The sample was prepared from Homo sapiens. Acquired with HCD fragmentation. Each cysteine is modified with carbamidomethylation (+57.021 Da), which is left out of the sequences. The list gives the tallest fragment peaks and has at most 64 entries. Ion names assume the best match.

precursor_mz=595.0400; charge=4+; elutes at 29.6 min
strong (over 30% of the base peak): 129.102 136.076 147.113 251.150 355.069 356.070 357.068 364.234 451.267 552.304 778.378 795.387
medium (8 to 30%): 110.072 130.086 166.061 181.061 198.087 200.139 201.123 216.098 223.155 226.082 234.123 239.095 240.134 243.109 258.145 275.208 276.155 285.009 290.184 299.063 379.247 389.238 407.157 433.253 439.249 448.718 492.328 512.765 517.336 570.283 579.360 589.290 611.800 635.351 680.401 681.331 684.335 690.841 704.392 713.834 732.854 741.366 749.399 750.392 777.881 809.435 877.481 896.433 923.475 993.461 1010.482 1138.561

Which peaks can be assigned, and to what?
147.113 (y1), 276.155 (y2), 389.238 (y3), 552.304 (y4), 795.387 (y6), 896.433 (y7), 448.718 (y7++), 1010.482 (y8), 379.247 (b3), 492.328 (b4), 579.360 (b5), 290.184 (b5++), 877.481 (b8), 439.249 (b8++), 512.765 (b9++), 684.335 (b12++), 741.366 (b13++), 129.102 (y1-H2O), 130.086 (y1-NH3), 258.145 (y2-H2O), 993.461 (y8-NH3), 611.800 (b11-NH3++), 732.854 (b13-NH3++), 364.234 (int(LHI)), 407.157 (int(NEY)), 451.267 (int(LHIS)), 110.072 (imm H), 136.076 (imm Y)

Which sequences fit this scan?
KLHISPSNM[+15.9949]TNQNTNEYLEK
Conf.: 0.99

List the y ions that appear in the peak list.
y1, y2, y3, y4, y6, y7 and y8.